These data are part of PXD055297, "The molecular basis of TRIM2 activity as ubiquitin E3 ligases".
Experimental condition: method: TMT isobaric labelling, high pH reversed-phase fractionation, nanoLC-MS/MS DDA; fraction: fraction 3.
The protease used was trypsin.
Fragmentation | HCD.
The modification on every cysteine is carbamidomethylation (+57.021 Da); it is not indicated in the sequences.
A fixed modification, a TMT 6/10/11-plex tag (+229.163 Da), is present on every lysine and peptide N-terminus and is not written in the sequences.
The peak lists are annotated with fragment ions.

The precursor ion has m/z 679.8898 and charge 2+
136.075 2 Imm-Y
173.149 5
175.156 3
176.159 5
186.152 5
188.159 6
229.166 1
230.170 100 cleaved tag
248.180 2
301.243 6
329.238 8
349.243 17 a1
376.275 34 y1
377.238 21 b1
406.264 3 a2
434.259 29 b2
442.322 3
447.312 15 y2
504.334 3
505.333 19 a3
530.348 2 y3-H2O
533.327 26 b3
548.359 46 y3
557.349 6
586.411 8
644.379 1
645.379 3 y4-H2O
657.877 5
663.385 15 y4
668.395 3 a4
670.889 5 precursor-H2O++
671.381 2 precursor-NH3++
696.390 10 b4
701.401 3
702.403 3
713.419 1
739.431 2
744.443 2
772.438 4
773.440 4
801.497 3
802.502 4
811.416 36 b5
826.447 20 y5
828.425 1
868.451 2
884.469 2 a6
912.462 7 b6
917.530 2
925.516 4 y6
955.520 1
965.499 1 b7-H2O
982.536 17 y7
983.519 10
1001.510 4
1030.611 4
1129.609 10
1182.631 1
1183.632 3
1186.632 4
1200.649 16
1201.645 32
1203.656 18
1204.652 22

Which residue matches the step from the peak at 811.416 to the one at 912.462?
The step is 101.046; threonine (T) has residue mass 101.048 and matches it.

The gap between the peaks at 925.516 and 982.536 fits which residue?
Observed difference: 57.020. Matching residue: glycine (G). Residue mass: 57.021.

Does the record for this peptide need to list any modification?
No modification to report.

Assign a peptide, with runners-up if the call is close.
{"FGVYDTAK": 0.99}

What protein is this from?
ADP/ATP translocase 1 (SLC25A4, P12235, Homo sapiens), residues 192 to 199; the same sequence is also encoded elsewhere (other genes: 2).